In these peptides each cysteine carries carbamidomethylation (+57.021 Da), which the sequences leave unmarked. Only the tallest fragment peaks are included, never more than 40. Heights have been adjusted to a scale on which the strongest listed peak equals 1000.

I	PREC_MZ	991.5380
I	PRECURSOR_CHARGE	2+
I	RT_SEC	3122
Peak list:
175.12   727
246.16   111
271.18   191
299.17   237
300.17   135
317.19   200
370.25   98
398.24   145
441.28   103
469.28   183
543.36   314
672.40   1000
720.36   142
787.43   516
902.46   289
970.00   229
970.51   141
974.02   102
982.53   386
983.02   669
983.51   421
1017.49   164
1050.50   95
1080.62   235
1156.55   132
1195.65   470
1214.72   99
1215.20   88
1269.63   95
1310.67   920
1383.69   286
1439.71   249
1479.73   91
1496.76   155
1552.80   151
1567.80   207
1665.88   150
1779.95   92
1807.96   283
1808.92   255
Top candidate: AGGLVAINLRDDDELIAAR
Certainty: near certain, 99%
Modifications: none | Error: +1.1 ppm | Bonds covered: 12 of 18 | Protein match: DNA gyrase subunit A (gyrA, Q0RUP1) | Protein's organism: Frankia alni | Precursor neutral mass: 1981.061 Da | Residues whose order the peaks leave open: A1-L4, I7-R10
Marked peaks: 175.12: y1, 246.16: y2, 271.18: a4, 299.17: b4, 300.17: y3-NH3, 317.19: y3, 398.24: b5, 441.28: a6, 469.28: b6, 543.36: y5, 672.40: y6, 720.36: b14²⁺, 787.43: y7, 902.46: y8, 982.53: parent-H2O²⁺, 983.02: parent-NH3²⁺, 1017.49: y9, 1080.62: b11, 1156.55: y10-NH3, 1195.65: b12, 1310.67: b13, 1383.69: y12-NH3, 1439.71: b14, 1496.76: y13-NH3, 1552.80: b15, 1567.80: y14-NH3, 1665.88: b16, 1779.95: y16-NH3, 1807.96: b18

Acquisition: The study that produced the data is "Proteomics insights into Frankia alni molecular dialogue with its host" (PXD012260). Material from Frankia alni ACN14a was analysed. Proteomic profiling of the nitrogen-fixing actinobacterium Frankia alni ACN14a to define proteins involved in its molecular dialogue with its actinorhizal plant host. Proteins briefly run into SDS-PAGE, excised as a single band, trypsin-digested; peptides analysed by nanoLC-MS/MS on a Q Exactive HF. Experimental condition: strain: ACN14a. enzyme=trypsin.